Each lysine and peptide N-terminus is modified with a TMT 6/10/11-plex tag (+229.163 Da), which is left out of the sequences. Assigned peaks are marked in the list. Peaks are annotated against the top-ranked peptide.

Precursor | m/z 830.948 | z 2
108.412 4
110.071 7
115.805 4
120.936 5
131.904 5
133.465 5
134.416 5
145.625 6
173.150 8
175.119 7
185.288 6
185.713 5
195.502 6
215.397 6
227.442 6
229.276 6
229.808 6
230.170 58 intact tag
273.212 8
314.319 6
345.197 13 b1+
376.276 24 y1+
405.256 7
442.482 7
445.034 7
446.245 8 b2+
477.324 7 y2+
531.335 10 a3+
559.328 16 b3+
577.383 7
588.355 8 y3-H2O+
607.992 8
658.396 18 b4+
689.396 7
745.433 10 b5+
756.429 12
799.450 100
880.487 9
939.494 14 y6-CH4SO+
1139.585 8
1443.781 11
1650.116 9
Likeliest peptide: DTLVSYM(ox)ETK
Confidence in the match: almost certain, 99%
Monoisotopic mass: 1659.8795 Da
Backbone bonds with an ion: 7 of 9
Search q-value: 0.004
Precursor neutral mass: 1659.881 Da
Residues whose order the peaks leave open: Y6-E8

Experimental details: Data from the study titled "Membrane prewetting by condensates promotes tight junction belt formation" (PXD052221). The sample was obtained from Canis lupus familiaris. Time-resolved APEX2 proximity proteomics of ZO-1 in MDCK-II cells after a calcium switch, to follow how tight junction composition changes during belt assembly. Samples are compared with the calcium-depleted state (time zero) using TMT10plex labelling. Sample conditions: strain: MDCK-II. Protein cleavage by trypsin. Note that the instrument was Orbitrap Fusion Lumos.